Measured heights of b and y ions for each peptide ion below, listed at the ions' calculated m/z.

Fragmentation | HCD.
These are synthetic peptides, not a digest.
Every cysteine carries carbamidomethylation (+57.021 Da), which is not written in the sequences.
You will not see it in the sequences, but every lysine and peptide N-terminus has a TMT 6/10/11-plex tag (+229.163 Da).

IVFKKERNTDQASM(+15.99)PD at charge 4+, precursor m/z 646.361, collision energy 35
1103.152(3.0) "b13++"
1059.635(3.0) "b12++"
1024.117(2.0) "b11++"
960.088(3.0) "b10++"
784.782(16.0) "b14+++"
735.770(62.0) "b13+++"
716.978(2.0) "b6++"
706.759(24.0) "b12+++"
683.080(17.0) "b11+++"
640.394(47.0) "b10+++"
378.133(2.0) "y3+"
343.254(3.0) "b1+"
231.098(100.0) "y2+"
134.045(2.0) "y1+"

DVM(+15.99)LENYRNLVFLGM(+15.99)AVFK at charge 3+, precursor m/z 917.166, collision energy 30
1592.830(5.0) "b11+"
1483.854(5.0) "y11+"
1203.150(7.5) "y18++"
1157.659(20.0) "y8+"
1153.616(5.0) "y17++"
1114.076(12.5) "b17++"
1080.098(10.0) "y16++"
1064.542(12.5) "b16++"
1029.024(10.0) "b15++"
1010.591(15.0) "y7+"
959.035(17.5) "y14++"
955.506(20.0) "b14++"
926.995(47.5) "b13++"
902.013(5.0) "y13++"
897.507(45.0) "y6+"
870.453(32.5) "b12++"
840.485(10.0) "y5+"
796.919(32.5) "b11++"
747.385(15.0) "b10++"
704.385(10.0) "b4+"
693.450(47.5) "y4+"
690.843(7.5) "b9++"
633.821(15.0) "b8++"
622.413(45.0) "y3+"
591.301(10.0) "b3+"
579.333(2.5) "y8++"
523.344(100.0) "y2+"
505.799(2.5) "y7++"
444.266(27.5) "b2+"
376.276(67.5) "y1+"
345.197(57.5) "b1+"

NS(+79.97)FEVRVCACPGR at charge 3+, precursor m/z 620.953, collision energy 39
787.323(5.0) "b4+"
759.323(4.0) "y12++"
720.292(17.0) "y6+"
686.818(1.0) "b9++"
675.824(13.0) "y11++"
651.299(2.0) "b8++"
602.290(7.0) "y10++"
537.768(100.0) "y9++"
521.750(2.0) "b6++"
511.211(3.0) "b2+"
489.224(9.0) "y4+"
488.234(6.0) "y8++"
360.649(2.0) "y6++"
344.213(16.0) "b1+"
329.193(15.0) "y3+"
232.140(1.0) "y2+"
175.119(33.0) "y1+"

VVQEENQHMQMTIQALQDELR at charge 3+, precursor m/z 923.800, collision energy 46
1576.782(3.0) "y13+"
1445.742(5.0) "y12+"
1317.683(6.0) "y11+"
1186.643(10.0) "y10+"
1085.595(8.0) "y9+"
1056.552(46.0) "b7+"
972.511(9.0) "y8+"
928.494(56.0) "b6+"
857.424(3.0) "y14++"
844.452(13.0) "y7+"
814.451(64.0) "b5+"
792.379(3.0) "b11++"
773.415(10.0) "y6+"
726.859(9.0) "b10++"
685.408(79.0) "b4+"
662.829(6.0) "b9++"
660.331(6.0) "y5+"
597.309(17.0) "b8++"
556.366(83.0) "b3+"
532.273(9.0) "y4+"
428.307(100.0) "b2+"
417.246(51.0) "y3+"
329.239(99.0) "b1+"
288.203(52.0) "y2+"
175.119(71.0) "y1+"

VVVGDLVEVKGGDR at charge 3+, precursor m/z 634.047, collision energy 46
1373.759(8.0) "y11+"
1201.710(6.0) "y9+"
1139.687(2.0) "b9+"
1088.626(4.0) "y8+"
1040.619(5.0) "b8+"
989.558(7.0) "y7+"
911.576(6.0) "b7+"
860.515(8.0) "y6+"
812.508(22.0) "b6+"
786.451(3.0) "y13++"
761.447(6.0) "y5+"
736.917(7.0) "y12++"
699.424(100.0) "b5+"
687.383(9.0) "y11++"
601.359(20.0) "y9++"
584.397(11.0) "b4+"
544.817(6.0) "y8++"
527.375(23.0) "b3+"
495.283(3.0) "y7++"
430.761(13.0) "y6++"
428.307(67.0) "b2+"
404.189(21.0) "y4+"
381.227(2.0) "y5++"
347.167(4.0) "y3+"
329.239(87.0) "b1+"
290.146(4.0) "y2+"
175.119(85.0) "y1+"

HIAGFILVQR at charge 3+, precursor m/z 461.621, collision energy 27
903.541(7.0) "y8+"
868.524(10.0) "b6+"
832.504(30.0) "y7+"
775.482(6.0) "y6+"
755.440(46.0) "b5+"
628.414(36.0) "y5+"
608.372(34.0) "b4+"
551.350(13.0) "b3+"
515.330(100.0) "y4+"
491.308(3.0) "b7++"
480.313(18.0) "b2+"
434.766(14.0) "b6++"
402.246(51.0) "y3+"
388.245(2.0) "y6++"
378.224(29.0) "b5++"
367.229(54.0) "b1+"
314.711(5.0) "y5++"
304.690(31.0) "b4++"
303.178(14.0) "y2+"
276.179(18.0) "b3++"
258.169(5.0) "y4++"
240.660(15.0) "b2++"
184.118(2.0) "b1++"
175.119(7.0) "y1+"

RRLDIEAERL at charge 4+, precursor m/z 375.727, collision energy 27
730.409(13.0) "y6+"
617.325(8.0) "y5+"
506.809(3.0) "b6++"
488.283(14.0) "y4+"
417.246(5.0) "y3+"
404.901(1.0) "b8+++"
385.745(9.0) "b4++"
361.887(3.0) "b7+++"
338.208(11.0) "b6+++"
295.194(1.0) "b5+++"
288.203(3.0) "y2+"
257.499(100.0) "b4+++"
181.462(1.0) "b2+++"

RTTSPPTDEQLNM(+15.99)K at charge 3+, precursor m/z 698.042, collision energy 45
1342.680(4.0) "b10+"
1214.621(11.0) "b9+"
1085.579(43.0) "b8+"
970.552(3.0) "b7+"
750.438(2.0) "y4+"
675.399(15.0) "b4+"
671.844(14.0) "b10++"
637.354(8.0) "y3+"
607.814(23.0) "b9++"
588.367(4.0) "b3+"
543.293(100.0) "b8++"
523.311(6.0) "y2+"
487.319(3.0) "b2+"
485.780(7.0) "b7++"
435.256(15.0) "b6++"
386.729(11.0) "b5++"
386.271(11.0) "b1+"
376.276(46.0) "y1+"
338.203(6.0) "b4++"
294.687(3.0) "b3++"
244.163(2.0) "b2++"
193.639(2.0) "b1++"

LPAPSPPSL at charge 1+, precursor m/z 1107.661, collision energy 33
976.567(2.0) "b8+"
765.414(26.0) "y8+"
695.429(28.0) "b5+"
668.361(4.0) "y7+"
608.397(2.0) "b4+"
597.324(21.0) "y6+"
511.344(42.0) "b3+"
500.271(3.0) "y5+"
440.307(9.0) "b2+"
413.239(100.0) "y4+"
343.254(42.0) "b1+"
316.187(7.0) "y3+"

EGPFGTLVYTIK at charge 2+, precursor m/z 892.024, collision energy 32
1424.835(43.0) "y11+"
1407.772(19.0) "b11+"
1367.814(19.0) "y10+"
1294.688(25.0) "b10+"
1270.761(5.0) "y9+"
1193.640(32.0) "b9+"
1123.692(24.0) "y8+"
1066.671(13.0) "y7+"
1030.577(59.0) "b8+"
965.623(27.0) "y6+"
931.509(50.0) "b7+"
852.539(41.0) "y5+"
818.425(35.0) "b6+"
753.471(78.0) "y4+"
717.377(16.0) "b5+"
712.921(8.0) "y11++"
684.410(3.0) "y10++"
660.355(26.0) "b4+"
590.407(52.0) "y3+"
513.287(5.0) "b3+"
489.360(36.0) "y2+"
416.234(40.0) "b2+"
376.276(100.0) "y1+"
359.213(75.0) "b1+"